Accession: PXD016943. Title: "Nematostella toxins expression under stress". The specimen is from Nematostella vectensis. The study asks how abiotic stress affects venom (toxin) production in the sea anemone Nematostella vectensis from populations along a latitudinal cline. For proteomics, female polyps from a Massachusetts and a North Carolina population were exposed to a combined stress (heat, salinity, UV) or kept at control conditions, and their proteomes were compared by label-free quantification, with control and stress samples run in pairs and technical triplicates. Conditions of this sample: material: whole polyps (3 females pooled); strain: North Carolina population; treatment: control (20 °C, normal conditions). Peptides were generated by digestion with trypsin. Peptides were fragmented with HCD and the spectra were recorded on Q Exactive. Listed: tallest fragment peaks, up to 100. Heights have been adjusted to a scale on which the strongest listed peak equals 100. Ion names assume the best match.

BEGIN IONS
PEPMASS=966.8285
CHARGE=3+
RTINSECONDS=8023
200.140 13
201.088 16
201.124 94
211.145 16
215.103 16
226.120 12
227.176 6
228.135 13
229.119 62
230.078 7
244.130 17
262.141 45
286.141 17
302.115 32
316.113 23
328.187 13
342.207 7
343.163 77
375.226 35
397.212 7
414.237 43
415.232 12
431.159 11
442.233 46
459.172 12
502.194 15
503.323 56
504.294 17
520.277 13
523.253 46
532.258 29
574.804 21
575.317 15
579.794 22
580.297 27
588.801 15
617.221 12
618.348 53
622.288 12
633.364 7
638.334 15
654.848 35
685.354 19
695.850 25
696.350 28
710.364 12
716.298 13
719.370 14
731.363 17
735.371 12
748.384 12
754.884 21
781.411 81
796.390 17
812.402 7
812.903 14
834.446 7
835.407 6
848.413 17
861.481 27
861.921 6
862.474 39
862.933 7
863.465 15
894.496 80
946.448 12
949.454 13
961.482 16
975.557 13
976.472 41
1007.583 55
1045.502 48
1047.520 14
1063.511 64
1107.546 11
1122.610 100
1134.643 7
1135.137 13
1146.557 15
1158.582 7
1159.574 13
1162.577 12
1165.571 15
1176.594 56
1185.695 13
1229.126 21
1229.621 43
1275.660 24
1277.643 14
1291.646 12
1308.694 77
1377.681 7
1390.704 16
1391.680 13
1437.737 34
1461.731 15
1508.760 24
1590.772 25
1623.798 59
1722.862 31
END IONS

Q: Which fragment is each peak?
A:
* 262.141 = y2
* 375.226 = y3
* 503.323 = y4
* 618.348 = y5
* 781.411 = y6
* 894.496 = y7
* 1007.583 = y8
* 504.294 = y8++
* 1122.610 = y9
* 1308.694 = y10
* 654.848 = y10++
* 1437.737 = y11
* 719.370 = y11++
* 1508.760 = y12
* 754.884 = y12++
* 1623.798 = y13
* 812.402 = y13++
* 1722.862 = y14
* 1107.546 = y18++
* 1229.126 = y20++
* 229.119 = b2
* 343.163 = b3
* 442.233 = b4
* 685.354 = b6
* 848.413 = b7
* 976.472 = b8
* 1063.511 = b9
* 532.258 = b9++
* 1176.594 = b10
* 588.801 = b10++
* 1275.660 = b11
* 638.334 = b11++
* 695.850 = b12++
* 1461.731 = b13
* 731.363 = b13++
* 1590.772 = b14
* 946.448 = b16++
* 244.130 = y2-H2O
* 710.364 = y11-H2O++
* 1045.502 = b9-H2O
* 523.253 = b9-H2O++
* 1158.582 = b10-H2O
* 1159.574 = b10-NH3
* 579.794 = b10-H2O++
* 201.124 = a2
* 414.237 = a4
* 201.088 = internal-AE
* 215.103 = internal-VD
* 227.176 = internal-IL
* 230.078 = internal-DN
* 286.141 = internal-VDA
* 302.115 = internal-WD
* 316.113 = internal-DAE
* 328.187 = internal-IVD
* 342.207 = internal-DIL
* 431.159 = internal-EWD
* 502.194 = internal-DAEW
* 520.277 = internal-LYDK
* 580.297 = b10-H2O++ isotope
* 696.350 = b12++ isotope
* 1229.621 = y20++ isotope

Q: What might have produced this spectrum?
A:
1. LDNVKDYQSIVDAEWDILYDKLDK [99%]

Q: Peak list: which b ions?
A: b2, b3, b4, b6, b7, b8, b9, b10, b11, b12, b13, b14 and b16.